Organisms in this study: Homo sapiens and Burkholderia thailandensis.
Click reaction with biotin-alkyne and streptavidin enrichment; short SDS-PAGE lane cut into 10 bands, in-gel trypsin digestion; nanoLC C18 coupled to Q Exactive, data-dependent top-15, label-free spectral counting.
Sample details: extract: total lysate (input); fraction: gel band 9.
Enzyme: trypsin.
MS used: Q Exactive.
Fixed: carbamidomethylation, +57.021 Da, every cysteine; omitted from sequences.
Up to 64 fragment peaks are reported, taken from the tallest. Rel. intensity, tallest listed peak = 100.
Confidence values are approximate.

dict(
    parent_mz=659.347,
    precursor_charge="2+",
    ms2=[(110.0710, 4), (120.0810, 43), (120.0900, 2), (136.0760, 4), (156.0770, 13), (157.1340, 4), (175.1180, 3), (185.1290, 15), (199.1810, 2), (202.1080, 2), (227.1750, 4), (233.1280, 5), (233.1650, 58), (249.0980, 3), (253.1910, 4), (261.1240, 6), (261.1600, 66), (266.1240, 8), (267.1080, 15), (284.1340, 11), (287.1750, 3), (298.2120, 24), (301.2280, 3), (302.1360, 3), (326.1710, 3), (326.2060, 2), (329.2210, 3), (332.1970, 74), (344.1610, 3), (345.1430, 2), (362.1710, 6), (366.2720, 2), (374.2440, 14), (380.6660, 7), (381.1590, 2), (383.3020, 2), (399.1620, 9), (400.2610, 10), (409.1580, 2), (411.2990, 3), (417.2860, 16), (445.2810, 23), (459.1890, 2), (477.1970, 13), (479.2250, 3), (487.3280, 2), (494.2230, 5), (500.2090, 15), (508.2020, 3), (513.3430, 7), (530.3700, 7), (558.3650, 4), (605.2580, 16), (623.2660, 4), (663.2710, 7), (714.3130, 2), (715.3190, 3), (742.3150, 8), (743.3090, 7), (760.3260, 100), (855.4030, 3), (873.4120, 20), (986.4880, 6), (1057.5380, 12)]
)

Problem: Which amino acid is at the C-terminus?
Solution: Histidine, symbol H.

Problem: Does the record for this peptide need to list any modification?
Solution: Modifications to report: none.

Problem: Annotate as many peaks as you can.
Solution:
156.0770,y1 +H
284.1340,y2 +Q
399.1620,y3 +D
500.2090,y4 +T
663.2710,y5 +Y
760.3260,y6 +P
380.6660,y6++
873.4120,y7 +L
986.4880,y8 +L
1057.5380,y9 +A
261.1600,b2 +FL
332.1970,b3 +A
445.2810,b4 +L
558.3650,b5 +L
266.1240,y2-H2O
267.1080,y2-NH3
742.3150,y6-H2O
855.4030,y7-H2O
233.1650,a2
417.2860,a4
530.3700,a5
157.1340,int LA-CO
185.1290,int LA
199.1810,int LL-CO
227.1750,int LL
233.1280,int PY-CO
261.1240,int PY
298.2120,int LAL
344.1610,int PYT-H2O
345.1430,int TDQ
362.1710,int PYT
411.2990,int LALL
477.1970,int PYTD
508.2020,int YTDQ
605.2580,int PYTDQ
110.0710,imm. H
120.0810,imm. F
136.0760,imm. Y

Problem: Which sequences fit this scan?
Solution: FLALLPYTDQH
Posterior probability: 99%

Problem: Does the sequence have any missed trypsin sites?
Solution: Count: 0.

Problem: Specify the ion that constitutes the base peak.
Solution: m/z 760.3260 represents y6, namely the last 6 residues (PYTDQH), charge 1+.

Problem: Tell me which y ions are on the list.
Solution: y1, y2, y3, y4, y5, y6, y7, y8 and y9.

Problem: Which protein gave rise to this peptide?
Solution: Small ribosomal subunit protein bS18 (rpsR, Q2SWJ7, Burkholderia thailandensis), residues 79 to 89.